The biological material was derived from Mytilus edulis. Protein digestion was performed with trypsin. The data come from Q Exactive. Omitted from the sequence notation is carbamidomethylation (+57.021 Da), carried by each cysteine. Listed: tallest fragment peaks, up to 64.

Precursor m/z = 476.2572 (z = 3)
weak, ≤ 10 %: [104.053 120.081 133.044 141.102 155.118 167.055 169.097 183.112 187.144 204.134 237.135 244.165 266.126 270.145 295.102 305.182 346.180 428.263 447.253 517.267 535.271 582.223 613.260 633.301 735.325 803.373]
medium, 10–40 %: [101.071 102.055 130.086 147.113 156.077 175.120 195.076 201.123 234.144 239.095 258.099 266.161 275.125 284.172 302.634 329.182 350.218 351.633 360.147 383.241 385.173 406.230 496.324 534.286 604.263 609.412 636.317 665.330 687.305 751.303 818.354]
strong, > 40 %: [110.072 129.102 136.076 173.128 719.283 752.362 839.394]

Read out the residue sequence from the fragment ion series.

Precursor m/z = 476.2572, charge = 3+, neutral mass = 1425.750 Da.

y ladder (C-terminus first), start = water + proton (19.018):
y1 147.113: +128.095 = K
y2 284.172: +137.059 = H
y3 383.241: +99.069 = V
y4 496.324: +113.083 = L/I
y5 609.412: +113.088 = L/I
Spacing between the final y ion and MH+: 817.35 = a stretch that the mass alone does not identify

b series, N-terminal end first, starting from the mass of a proton (1.007):
b2 275.125: +274.118 = maybe H + H
b 604.263: +329.138 = a stretch that the mass alone does not identify
b 719.283: +115.020 = D
b 818.354: +99.071 = V

What the steps support is {274.118}{329.138}DVLLVHK; they leave the rest open. Any L could be I.

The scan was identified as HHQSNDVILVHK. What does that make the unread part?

274.118 = HH (calculated 274.118)
329.138 = QSN (calculated 329.134)
Its calculated mass is 1425.748 Da, and the precursor gives 1425.750.

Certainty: 0.99
Annotation: 147.113 (y1), 284.172 (y2), 383.241 (y3), 496.324 (y4), 609.412 (y5), 275.125 (b2), 604.263 (b5), 302.634 (b5²⁺), 719.283 (b6), 360.147 (b6²⁺), 818.354 (b7), 129.102 (y1-H2O), 130.086 (y1-NH3), 266.161 (y2-H2O), 385.173 (b3-H2O), 351.633 (b6-NH3²⁺), 350.218 (LVH internal), 101.071 (imm(Q)), 110.072 (imm(H))